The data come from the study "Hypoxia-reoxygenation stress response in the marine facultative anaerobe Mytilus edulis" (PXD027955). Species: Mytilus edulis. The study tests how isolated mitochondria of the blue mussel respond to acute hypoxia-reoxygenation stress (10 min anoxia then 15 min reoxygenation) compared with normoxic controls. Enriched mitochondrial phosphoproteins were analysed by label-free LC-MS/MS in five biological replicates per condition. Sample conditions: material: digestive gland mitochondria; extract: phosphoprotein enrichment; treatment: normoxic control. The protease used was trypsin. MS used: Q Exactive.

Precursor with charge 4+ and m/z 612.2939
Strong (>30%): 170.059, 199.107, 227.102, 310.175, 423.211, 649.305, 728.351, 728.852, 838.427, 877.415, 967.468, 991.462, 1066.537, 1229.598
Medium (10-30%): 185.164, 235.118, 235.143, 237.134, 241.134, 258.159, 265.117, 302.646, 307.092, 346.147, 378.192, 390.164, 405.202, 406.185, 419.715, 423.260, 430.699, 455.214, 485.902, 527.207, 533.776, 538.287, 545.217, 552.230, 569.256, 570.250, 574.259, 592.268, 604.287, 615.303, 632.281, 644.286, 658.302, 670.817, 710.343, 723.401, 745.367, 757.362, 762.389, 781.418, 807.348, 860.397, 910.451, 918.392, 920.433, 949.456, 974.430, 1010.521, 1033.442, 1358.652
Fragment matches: 310.175 (y2 +YK), 423.260 (y3 +L), 538.287 (y4 +D), 723.401 (y5 +K(cam)), 838.427 (y6 +D), 419.715 (y6^2), 967.468 (y7 +E), 1066.537 (y8 +V), 533.776 (y8^2), 1229.598 (y9 +Y), 615.303 (y9^2), 1358.652 (y10 +E), 728.351 (y11^2 +P), 485.902 (y11^3), 423.211 (b3 +WVH), 649.305 (b5 +PE), 762.389 (b6 +I), 877.415 (b7 +D), 991.462 (b8 +N), 949.456 (y7-18), 670.817 (y10-18^2), 405.202 (b3-18), 974.430 (b8-17), 258.159 (a2), 199.107 (internal PE-28), 227.102 (internal PE), 235.118 (internal HP), 237.134 (internal VH), 390.164 (internal PEY), 455.214 (internal PEID), 545.217 (internal EDK(cam)D), 569.256 (internal PEIDN), 728.852 (y11^2 13C)
Peptide: WVHPEIDNPEYVEDK(cam)DLYK (fairly high, 90%)
PTMs: carbamidomethylation on K15 | Calculated monoisotopic mass: 2445.1489 Da | Precursor mass error: -1.0 ppm | Intensity explained: 68% | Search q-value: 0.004 | Protein match: Calreticulin (MEDL_18512, A0A8S3R7D4) | Protein's organism: Mytilus edulis | Neutral mass: 2445.146 Da | Order not shown by the fragments: W1-H3, P4-E5, Y18-K19